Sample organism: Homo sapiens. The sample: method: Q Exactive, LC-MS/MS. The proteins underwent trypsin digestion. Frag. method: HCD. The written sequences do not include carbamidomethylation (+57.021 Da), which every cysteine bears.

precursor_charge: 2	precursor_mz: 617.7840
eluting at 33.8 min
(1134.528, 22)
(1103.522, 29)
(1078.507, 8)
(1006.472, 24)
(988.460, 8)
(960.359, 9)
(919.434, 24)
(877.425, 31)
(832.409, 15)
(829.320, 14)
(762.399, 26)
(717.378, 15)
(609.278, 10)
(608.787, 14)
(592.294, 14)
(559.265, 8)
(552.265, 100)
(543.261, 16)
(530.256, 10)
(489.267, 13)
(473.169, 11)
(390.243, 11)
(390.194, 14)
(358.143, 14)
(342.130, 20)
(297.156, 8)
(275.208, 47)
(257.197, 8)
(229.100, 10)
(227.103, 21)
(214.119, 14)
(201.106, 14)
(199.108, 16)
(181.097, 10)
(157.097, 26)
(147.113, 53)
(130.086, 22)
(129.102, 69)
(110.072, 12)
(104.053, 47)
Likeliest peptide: MPEDGLSDDKK
ID confidence: 99%
PTMs: none; Calculated mass: 1233.5547 Da; Precursor error: -1.0 ppm; Share of listed intensity explained: 72%; Bond coverage: 7 of 10; Organism: Homo sapiens; Residues the ladder does not order: G5-L6, S7-D9
Peak labels:
imm(M): 104.053
y1-H2O: 129.102
y1-NH3: 130.086
y1: 147.113
int PE-CO: 199.108
a2: 201.106
int PE: 227.103
b2: 229.100
y2-H2O: 257.197
y2: 275.208
int PED: 342.130
b3: 358.143
b4: 473.169
y10-H2O++: 543.261
y10++: 552.265
y5: 592.294
precursor-NH3++: 609.278
y7: 762.399
y8: 877.425
b9: 960.359
y9-H2O: 988.460
y9: 1006.472
y10: 1103.522